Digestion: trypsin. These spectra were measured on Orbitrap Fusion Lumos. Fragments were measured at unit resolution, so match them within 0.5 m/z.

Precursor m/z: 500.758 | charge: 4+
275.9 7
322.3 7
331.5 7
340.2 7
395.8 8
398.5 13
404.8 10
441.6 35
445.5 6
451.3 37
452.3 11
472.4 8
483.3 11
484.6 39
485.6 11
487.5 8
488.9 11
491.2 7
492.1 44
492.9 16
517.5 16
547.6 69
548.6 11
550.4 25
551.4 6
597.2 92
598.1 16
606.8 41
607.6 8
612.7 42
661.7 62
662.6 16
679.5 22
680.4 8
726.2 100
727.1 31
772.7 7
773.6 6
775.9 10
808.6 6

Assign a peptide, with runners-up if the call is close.
KLETRPAEPAVEEVEM[Oxidation]R, 99%

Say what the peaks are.
726.2 is b13++; 597.2 is b11++; 547.6 is b10++; 661.7 is b12++; 484.6 is b13+++; 451.3 is y3+; 441.6 is b12+++; 550.4 is y4+; 679.5 is y5+; 517.5 is b14+++; 398.5 is b11+++; 452.3 is y3+ M+1; 404.8 is y6++; 775.9 is b14++; 680.4 is y5+ M+1; 472.4 is b4+; 275.9 is y4++; 322.3 is y2+; 340.2 is y5++; 808.6 is y6+; 551.4 is y4+ M+1

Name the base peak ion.
mz=726.2; ion=b13++; description=the first 13 residues (KLETRPAEPAVEE), charge 2+

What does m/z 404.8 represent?
m/z: 404.8 | Ion: y6++ | Description: the last 6 residues (EEVEMR), charge 2+

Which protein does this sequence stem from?
Uncharacterized protein (SELMODRAFT_425597, D8STM0), residues 980 to 996.

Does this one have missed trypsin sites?
Cleavage did not occur after K1; the total is 1.